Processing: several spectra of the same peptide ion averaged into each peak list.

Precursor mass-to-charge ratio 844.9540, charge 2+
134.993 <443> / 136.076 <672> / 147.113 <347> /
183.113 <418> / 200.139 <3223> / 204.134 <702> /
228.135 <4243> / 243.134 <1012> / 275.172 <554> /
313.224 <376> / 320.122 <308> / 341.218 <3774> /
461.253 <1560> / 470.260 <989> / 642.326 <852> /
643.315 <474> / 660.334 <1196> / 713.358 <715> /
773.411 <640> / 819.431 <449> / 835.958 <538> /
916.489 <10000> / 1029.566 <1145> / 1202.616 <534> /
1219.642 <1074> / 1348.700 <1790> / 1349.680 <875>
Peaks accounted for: 147.11 [y1], 204.13 [y2], 275.17 [y3], 461.25 [y4], 819.43 [y8], 916.49 [y9], 1029.57 [y10], 1219.64 [y11], 1348.70 [y12], 228.14 [b2], 341.22 [b3], 470.26 [b4], 660.33 [b5], 773.41 [b6], 1202.62 [y11-NH3], 642.33 [b5-H2O], 643.32 [b5-NH3], 200.14 [a2], 313.22 [a3], 835.96 [p-H2O²⁺], 243.13 [int(IE)], 320.12 [int(EW(+3.99))]
Peptide matches: {"NLIEW(+3.99)LPGSTIWAGK": "99%"}
Mods: oxidation to kynurenine on W5; Monoisotopic mass: 1687.8934 Da; Intensity explained: 92%; From protein: Maltoporin (lamB, P02943); Taxon: Escherichia coli; Residues the ladder does not order: N1-L2, G8-I11

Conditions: Taxonomy: Escherichia coli. Dissociation method: HCD.